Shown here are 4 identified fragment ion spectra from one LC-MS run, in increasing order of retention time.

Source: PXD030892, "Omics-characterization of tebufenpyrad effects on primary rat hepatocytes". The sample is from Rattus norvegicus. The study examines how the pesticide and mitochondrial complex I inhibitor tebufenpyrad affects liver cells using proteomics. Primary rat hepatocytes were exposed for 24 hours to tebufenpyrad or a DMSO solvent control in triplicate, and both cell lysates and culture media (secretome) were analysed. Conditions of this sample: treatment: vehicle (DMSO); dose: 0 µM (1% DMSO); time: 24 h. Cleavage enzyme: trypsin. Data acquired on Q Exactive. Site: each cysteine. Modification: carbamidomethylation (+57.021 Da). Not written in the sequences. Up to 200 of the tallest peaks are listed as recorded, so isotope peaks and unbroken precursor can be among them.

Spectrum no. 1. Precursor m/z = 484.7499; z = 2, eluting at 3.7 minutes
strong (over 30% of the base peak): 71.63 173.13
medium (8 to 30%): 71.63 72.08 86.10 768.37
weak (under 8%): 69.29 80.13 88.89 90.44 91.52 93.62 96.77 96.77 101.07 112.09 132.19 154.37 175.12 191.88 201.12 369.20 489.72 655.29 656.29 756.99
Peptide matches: {"TVLGNDGHR": "95%"}
Modifications: none | Formula: C39H65N15O14 | Cleavages seen: 4 of 8 | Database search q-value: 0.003
Peak labels: 175.12 y1; 369.20 y3; 655.29 y6; 768.37 y7; 201.12 b2; 173.13 a2; 72.08 immonium V; 86.10 immonium L/I; 656.29 y6 M+1

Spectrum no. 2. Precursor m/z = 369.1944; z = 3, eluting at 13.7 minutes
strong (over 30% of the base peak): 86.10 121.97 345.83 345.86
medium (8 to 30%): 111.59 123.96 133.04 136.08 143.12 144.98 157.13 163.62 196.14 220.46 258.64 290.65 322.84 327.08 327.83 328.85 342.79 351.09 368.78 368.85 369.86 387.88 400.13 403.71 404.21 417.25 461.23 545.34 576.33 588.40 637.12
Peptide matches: {"ALDTCKIER": "99%"}
Modifications: only the fixed ones | Formula: C45H80N14O16S | Cleavages seen: 4 of 8 | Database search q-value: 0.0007 | Source protein: Microsomal triglyceride transfer protein large subunit (Mttp, D4A1W8)
Peak labels: 417.25 y3; 545.34 y4; 403.71 y6²⁺; 461.23 y7²⁺; 157.13 a2; 86.10 immonium L/I; 133.04 immonium C(cam); 404.21 y6²⁺ M+1

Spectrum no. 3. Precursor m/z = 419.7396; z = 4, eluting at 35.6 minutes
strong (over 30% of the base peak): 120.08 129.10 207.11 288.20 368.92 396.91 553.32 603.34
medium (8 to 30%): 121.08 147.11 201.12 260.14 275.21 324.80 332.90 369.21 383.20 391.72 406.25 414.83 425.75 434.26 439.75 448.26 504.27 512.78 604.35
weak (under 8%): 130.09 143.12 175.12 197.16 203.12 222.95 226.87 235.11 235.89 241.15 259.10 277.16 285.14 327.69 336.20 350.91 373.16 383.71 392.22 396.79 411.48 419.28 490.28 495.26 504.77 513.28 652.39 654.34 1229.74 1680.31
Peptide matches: {"KIFHQQLEVFMKK": "99%"}
Modifications: none | Formula: C79H126N20O18S | Cleavages seen: 8 of 12 | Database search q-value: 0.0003
Peak labels: 147.11 y1; 275.21 y2; 406.25 y3; 553.32 y4; 277.16 y4²⁺; 652.39 y5; 327.69 b5²⁺; 391.72 b6²⁺; 448.26 b7²⁺; 512.78 b8²⁺; 129.10 y1-H2O; 130.09 y1-NH3; 383.20 b6-NH3²⁺; 439.75 b7-NH3²⁺; 504.27 b8-NH3²⁺; 120.08 immonium F; 121.08 immonium F M+1; 383.71 b6-NH3²⁺ M+1; 392.22 b6²⁺ M+1; 504.77 b8-NH3²⁺ M+1

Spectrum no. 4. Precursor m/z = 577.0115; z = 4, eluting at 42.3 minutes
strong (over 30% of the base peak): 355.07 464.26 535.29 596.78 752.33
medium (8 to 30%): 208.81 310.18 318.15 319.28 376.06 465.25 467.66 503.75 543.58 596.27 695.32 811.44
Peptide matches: {"INHCKFDEFFSQGCAPGYK": "90%"}
Modifications: only the fixed ones | Formula: C103H145N27O30S2 | Cleavages seen: 6 of 18 | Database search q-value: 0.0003
Peak labels: 310.18 y2; 464.26 y4; 535.29 y5; 695.32 y6; 752.33 y7; 596.27 b9²⁺; 318.15 int(PGY)